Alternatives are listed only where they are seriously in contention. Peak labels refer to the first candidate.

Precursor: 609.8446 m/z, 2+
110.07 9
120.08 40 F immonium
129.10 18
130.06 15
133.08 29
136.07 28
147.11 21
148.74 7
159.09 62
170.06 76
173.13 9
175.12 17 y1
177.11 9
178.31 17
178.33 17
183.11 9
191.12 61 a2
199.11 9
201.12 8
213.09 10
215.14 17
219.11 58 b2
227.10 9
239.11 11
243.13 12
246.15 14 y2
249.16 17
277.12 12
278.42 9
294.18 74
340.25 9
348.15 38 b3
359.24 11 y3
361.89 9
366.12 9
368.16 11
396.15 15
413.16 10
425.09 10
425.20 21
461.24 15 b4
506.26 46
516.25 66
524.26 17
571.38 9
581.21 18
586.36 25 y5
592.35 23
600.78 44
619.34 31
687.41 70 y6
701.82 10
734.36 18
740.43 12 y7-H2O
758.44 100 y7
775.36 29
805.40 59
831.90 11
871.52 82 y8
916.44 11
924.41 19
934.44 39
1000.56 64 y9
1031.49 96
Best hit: AFELATNIIAR (99%)
Formula: C55H91N15O16
Monoisotopic mass: 1217.6768 Da
Error: -1.8 ppm
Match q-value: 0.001
Precursor neutral mass: 1217.675 Da
Order not shown by the fragments: A1-F2, N7-I8

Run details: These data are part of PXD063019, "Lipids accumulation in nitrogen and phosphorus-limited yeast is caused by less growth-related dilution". The study covers Yarrowia lipolytica and Rhodotorula toruloides. The sample: strain: IFO0880; material: cells; method: label-free data-dependent acquisition, Orbitrap Fusion Lumos. Enzymatic digestion was performed using trypsin. Fragmentation type: HCD.